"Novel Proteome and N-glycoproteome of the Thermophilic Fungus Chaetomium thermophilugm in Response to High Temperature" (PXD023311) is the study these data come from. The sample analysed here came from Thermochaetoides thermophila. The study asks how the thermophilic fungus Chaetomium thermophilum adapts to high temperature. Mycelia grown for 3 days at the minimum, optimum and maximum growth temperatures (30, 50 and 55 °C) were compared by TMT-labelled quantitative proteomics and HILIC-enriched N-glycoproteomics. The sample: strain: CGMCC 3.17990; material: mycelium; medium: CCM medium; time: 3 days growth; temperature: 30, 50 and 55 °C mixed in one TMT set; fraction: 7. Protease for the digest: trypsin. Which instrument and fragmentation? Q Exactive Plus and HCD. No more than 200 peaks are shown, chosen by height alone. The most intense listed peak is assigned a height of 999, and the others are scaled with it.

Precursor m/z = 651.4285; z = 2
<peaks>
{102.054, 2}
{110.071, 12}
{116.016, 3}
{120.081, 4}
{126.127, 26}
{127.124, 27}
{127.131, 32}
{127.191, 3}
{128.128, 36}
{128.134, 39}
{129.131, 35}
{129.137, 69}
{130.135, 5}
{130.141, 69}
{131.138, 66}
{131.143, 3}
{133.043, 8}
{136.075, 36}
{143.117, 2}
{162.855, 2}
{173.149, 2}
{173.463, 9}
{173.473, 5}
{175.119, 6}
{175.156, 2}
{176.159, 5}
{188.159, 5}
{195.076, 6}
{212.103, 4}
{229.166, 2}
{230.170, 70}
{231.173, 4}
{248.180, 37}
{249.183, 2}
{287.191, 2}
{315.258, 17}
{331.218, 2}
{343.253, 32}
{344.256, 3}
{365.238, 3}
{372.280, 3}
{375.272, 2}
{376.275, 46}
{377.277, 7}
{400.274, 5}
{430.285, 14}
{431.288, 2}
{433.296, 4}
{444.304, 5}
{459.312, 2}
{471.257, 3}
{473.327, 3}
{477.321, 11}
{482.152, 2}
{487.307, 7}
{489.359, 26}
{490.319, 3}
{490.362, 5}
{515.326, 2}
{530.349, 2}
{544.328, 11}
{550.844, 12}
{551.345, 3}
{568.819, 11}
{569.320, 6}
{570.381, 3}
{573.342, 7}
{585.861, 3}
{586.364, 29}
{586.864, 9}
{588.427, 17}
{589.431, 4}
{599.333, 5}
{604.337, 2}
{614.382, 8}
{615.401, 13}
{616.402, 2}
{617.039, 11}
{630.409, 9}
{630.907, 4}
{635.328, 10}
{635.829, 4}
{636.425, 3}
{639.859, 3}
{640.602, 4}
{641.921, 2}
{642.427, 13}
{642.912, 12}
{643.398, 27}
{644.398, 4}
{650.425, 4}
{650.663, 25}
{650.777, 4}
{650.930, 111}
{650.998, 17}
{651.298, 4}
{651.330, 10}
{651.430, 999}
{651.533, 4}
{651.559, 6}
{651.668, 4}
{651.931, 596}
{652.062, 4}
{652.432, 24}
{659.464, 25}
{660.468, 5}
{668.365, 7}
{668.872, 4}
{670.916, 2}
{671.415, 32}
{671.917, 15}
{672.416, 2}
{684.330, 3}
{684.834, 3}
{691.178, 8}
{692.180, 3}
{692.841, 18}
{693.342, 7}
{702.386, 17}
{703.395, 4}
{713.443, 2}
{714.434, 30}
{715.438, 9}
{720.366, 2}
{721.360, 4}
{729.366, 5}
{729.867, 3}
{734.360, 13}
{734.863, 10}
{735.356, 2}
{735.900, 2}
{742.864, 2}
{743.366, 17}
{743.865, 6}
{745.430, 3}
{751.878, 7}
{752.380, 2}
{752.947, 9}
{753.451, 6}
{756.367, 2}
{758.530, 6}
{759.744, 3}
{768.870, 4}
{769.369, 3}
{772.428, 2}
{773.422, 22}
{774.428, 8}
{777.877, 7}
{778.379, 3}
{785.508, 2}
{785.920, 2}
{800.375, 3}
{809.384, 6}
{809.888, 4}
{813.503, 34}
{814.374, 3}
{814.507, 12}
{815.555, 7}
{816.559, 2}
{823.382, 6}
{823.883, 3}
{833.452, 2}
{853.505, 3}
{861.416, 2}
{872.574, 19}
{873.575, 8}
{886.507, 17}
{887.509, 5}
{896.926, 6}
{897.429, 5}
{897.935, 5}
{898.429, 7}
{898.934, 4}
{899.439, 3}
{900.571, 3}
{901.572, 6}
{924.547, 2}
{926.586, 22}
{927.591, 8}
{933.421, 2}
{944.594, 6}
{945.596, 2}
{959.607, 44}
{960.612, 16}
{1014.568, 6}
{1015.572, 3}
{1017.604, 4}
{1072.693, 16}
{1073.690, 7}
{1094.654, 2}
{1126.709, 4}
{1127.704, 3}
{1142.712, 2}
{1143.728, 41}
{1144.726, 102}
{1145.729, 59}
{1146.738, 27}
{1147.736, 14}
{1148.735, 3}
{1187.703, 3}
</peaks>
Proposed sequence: [TMT6plex]-LSGGVAVIK[TMT6plex] (prob. 99%)
PTMs: a TMT 6/10/11-plex tag on the N-terminus and a TMT 6/10/11-plex tag on K9 | Calculated mass: 1300.8484 Da | Share of listed intensity explained: 52% | Bond coverage: 8 of 8 | Protein's organism: Chaetomium thermophilum
Ion assignments: 651.43 precursor^2, 230.17 tag ion, 130.14 tag reporter, 129.14 tag reporter, 131.14 tag reporter, 376.28 y1, 959.61 y8, 128.13 tag reporter, 128.13 tag reporter, 129.13 tag reporter, 813.50 b7, 127.13 tag reporter, 343.25 b1, 714.43 b6, 643.40 b5, 127.12 tag reporter, 489.36 y2, 126.13 tag reporter, 659.46 y4, 926.59 b8, 872.57 y7, 315.26 a1, 588.43 y3, 960.61 y8 iso1, 430.29 b2, 615.40 a5, 642.43 precursor-H2O^2, 642.91 precursor-NH3^2, 814.51 b7 iso1, 544.33 b4, 715.44 b6 iso1, 927.59 b8 iso1, 873.58 y7 iso1, 377.28 y1 iso1, 487.31 b3, 815.56 y6, 758.53 y5, 130.14 tag reporter, 660.47 y4 iso1, 490.36 y2 iso1, 231.17 tag ion iso1, 589.43 y3 iso1, 644.40 b5 iso1, 344.26 b1 iso1, 131.14 tag reporter, 785.51 a7, 616.40 a5 iso1, 431.29 b2 iso1, 459.31 a3, 816.56 y6 iso1